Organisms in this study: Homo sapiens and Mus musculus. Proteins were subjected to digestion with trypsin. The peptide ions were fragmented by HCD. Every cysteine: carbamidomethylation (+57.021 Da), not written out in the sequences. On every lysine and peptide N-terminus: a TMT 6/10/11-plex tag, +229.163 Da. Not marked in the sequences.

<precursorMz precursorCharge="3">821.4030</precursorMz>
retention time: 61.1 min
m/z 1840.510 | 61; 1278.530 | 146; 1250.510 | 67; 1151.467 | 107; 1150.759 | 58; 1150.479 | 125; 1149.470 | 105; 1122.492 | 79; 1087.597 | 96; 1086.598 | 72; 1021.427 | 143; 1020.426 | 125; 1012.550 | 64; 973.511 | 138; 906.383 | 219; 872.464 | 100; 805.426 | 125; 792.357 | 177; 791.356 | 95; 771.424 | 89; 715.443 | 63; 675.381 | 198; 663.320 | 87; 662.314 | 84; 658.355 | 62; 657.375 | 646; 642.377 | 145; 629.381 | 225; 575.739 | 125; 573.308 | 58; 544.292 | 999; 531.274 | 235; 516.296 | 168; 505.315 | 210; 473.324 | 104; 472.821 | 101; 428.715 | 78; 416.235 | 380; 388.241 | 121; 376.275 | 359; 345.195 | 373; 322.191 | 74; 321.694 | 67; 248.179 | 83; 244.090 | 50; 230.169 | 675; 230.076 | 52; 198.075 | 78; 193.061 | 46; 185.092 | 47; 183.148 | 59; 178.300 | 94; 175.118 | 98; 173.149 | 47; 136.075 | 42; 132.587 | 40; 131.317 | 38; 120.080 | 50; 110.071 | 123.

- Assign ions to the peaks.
  376.275 [y1 +K], 505.315 [y2 +E], 642.377 [y3 +H], 321.694 [y3++], 771.424 [y4 +E], 872.464 [y5 +T], 973.511 [y6 +T], 1086.598 [y7 +L], 531.274 [b2 +WD], 662.314 [b3 +M], 791.356 [b4 +E], 906.383 [b5 +D], 1020.426 [b6 +N], 1149.470 [b7 +E], 110.071 [imm. H], 230.169 [tag ion], 1021.427 [b6 13C], 1087.597 [y7 13C], 1150.479 [b7 13C]

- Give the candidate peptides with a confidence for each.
    WDMEDNEQVLTTEHEK	confident, 98%